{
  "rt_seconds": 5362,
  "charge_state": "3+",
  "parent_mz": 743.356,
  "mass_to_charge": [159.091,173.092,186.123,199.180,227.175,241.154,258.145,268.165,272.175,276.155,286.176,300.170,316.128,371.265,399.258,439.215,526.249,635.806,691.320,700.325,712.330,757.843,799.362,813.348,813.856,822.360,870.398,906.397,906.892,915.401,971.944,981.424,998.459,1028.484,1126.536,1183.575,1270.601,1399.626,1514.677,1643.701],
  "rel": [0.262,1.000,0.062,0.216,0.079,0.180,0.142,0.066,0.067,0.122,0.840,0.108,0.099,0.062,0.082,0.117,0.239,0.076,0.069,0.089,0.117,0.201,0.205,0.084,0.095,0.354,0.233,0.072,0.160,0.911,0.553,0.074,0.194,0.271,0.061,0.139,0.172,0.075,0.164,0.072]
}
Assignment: TALLWEDESGKQASWSYEK (prob. 99%)
Formula: C100H146N24O34; Calculated monoisotopic mass: 2227.0433 Da; Explained intensity: 97%; Bonds covered: 16 of 18; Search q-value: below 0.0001; Order not shown by the fragments: T1-A2, E18-K19
Peaks accounted for: immonium W (159.091); b2+ (173.092); int. GK (186.123); int. LL-CO (199.180); int. LL (227.175); y2-H2O+ (258.145); b3-H2O+ (268.165); int. LW-CO (272.175); y2+ (276.155); b3+ (286.176); int. LW (300.170); int. WE (316.128); a4+ (371.265); b4+ (399.258); y3+ (439.215); y4+ (526.249); y11++ (635.806); y12-H2O++ (691.320); y12++ (700.325); y5+ (712.330); y13++ (757.843); y6+ (799.362); y14-H2O++ (813.348); y14-NH3++ (813.856); y14++ (822.360); y7+ (870.398); y15-H2O++ (906.397); y15-NH3++ (906.892); y15++ (915.401); y16++ (971.944); y8-NH3+ (981.424); y8+ (998.459); y17++ (1028.484); y9+ (1126.536); y10+ (1183.575); y11+ (1270.601); y13+ (1514.677); y14+ (1643.701)

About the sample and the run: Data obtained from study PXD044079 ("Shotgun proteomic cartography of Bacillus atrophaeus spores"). Source organism: Bacillus atrophaeus ATCC 9372. The peptides result from digestion with trypsin. Spectra were acquired on Q Exactive HF.